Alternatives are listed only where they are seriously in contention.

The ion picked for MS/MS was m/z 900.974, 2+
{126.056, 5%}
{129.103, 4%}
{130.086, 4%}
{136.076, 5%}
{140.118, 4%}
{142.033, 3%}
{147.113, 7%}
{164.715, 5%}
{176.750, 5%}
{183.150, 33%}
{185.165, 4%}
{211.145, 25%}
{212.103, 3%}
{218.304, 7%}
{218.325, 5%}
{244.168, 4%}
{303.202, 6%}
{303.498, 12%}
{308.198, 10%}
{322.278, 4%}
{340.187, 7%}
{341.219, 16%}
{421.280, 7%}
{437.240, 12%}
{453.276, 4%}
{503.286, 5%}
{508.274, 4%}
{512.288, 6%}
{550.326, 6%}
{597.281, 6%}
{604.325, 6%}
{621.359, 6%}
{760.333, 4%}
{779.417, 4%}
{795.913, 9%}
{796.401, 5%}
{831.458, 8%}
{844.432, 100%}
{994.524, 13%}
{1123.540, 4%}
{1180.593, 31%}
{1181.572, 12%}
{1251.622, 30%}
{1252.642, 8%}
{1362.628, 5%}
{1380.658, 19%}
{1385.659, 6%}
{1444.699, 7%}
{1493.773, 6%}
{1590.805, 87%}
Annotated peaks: y1 +K 147.113; y3 +GV 303.202; y5 +AE 503.286; y6 +T 604.325; y8 +NL 831.458; y9 +Y 994.524; y11 +GE 1180.593; y12 +A 1251.622; y13 +E 1380.658; y14 +L 1493.773; y15 +P 1590.805; y15²⁺ 795.913; y16²⁺ +P 844.432; b2 +LP 211.145; b3 +P 308.198; b4 +L 421.280; b5 +E 550.326; b6 +A 621.359; y1-H2O 129.103; y1-NH3 130.086; a2 183.150; internal PLE 340.187; internal PPLE 437.240; internal PPLEA 508.274; imm. Y 136.076
Candidates, best first:
1. LPPLEAGEYNLTAEGVK, probability 0.99
Formula: C81H129N19O27 | Monoisotopic mass: 1799.9305 Da | Share of listed intensity explained: 75% | Bonds covered: 12 of 16 | Stretches of unproven order: G7-E8, N10-L11, A13-E14, G15-V16

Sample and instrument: The specimen is from Drosophila melanogaster. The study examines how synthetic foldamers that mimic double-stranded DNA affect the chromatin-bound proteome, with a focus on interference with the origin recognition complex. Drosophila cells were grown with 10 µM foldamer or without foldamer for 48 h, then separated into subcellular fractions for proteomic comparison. Experimental condition: material: cultured cells; medium: Schneider's Drosophila medium; time: 48 h. Proteolysis: trypsin. Instrument: Q Exactive HF; fragmentation: HCD.